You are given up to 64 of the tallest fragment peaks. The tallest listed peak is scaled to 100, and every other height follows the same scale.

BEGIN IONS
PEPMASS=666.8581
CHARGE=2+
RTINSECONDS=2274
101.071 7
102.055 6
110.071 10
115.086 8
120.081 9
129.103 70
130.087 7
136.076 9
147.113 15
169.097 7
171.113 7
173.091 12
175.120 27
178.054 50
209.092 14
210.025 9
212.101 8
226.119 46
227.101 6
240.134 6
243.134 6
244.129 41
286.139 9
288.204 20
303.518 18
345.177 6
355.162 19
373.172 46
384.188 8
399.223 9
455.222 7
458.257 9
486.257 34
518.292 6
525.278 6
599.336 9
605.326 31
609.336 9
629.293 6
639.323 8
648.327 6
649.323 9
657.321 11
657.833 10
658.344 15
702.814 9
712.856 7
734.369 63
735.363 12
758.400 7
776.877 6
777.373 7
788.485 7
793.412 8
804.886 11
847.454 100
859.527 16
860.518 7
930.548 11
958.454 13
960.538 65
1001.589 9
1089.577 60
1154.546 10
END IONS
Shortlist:
#1 DKEIIESTEIR (confident)
Modified residues: none; Mass error: +6.3 ppm; Bond coverage: 9 of 10; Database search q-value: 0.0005; Protein match: Sporulation protein YhbH (yhbH, A0ABT6TD60); Location: 140-150; Residues whose order the peaks leave open: T8-E9
Peak annotations:
m/z 175.120: y1 +R
m/z 288.204: y2 +I
m/z 518.292: y4 +TE
m/z 605.326: y5 +S
m/z 734.369: y6 +E
m/z 847.454: y7 +I
m/z 960.538: y8 +I
m/z 1089.577: y9 +E
m/z 609.336: y10^2 +K
m/z 244.129: b2 +DK
m/z 373.172: b3 +E
m/z 486.257: b4 +I
m/z 599.336: b5 +I
m/z 226.119: b2-18
m/z 227.101: b2-17
m/z 355.162: b3-18
m/z 345.177: a3
m/z 658.344: p-17^2
m/z 243.134: int(EI)
m/z 102.055: E immonium

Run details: This one is from Cohnella sp. Sample conditions: strain: 56 VKM B-36720; genome: JAZDQE000000000; material: culture supernatant (secretome); extract: in-gel tryptic digest. Digested with trypsin. Instrument and fragmentation method: Q Exactive HF, HCD.